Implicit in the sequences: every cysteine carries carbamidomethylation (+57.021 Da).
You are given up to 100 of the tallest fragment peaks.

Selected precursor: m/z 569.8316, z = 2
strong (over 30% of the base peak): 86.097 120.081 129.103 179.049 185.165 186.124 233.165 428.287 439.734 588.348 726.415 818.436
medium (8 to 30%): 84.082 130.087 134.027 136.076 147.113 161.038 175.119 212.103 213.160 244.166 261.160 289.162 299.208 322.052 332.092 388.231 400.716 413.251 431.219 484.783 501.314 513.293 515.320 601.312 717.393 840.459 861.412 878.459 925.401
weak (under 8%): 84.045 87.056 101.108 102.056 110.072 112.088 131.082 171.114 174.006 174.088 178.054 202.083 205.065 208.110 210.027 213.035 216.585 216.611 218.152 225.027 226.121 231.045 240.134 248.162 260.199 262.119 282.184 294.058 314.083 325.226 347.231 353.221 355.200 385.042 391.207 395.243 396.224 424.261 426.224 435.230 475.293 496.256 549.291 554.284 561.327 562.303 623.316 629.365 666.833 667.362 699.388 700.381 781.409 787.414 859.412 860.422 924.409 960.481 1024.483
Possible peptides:
1. IGKNPNPASIK | 99%
PTMs: none | Monoisotopic mass: 1137.6506 Da | Precursor error: -1.7 ppm | Intensity explained: 32% | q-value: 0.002 | Protein match: Photosystem I reaction center subunit II (psaD, D1J785) | Residues: 120-130 | Protein's organism: Ectocarpus siliculosus | Observed mass: 1137.649 Da | Stretches of unproven order: P7-A8
Peaks accounted for: 84.082: immonium K-17, 86.097: immonium L/I, 87.056: immonium N, 101.108: immonium K, 129.103: y(1)-18, 130.087: y(1)-17, 147.113: y(1), 171.114: b(2), 260.199: y(2), 282.184: b(3)-17, 299.208: b(3), 347.231: y(3), 355.200: y(7)-17^2, 395.243: b(4)-18, 396.224: b(4)-17, 413.251: b(4), 484.783: y(9)^2, 513.293: y(10)^2, 515.320: y(5), 561.327: precursor-17^2, 629.365: y(6), 726.415: y(7), 840.459: y(8)

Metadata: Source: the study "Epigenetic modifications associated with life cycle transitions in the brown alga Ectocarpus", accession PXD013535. Taxonomy: Ectocarpus siliculosus. Enzymatic digestion was performed using trypsin. Measured on Q Exactive HF-X (HCD).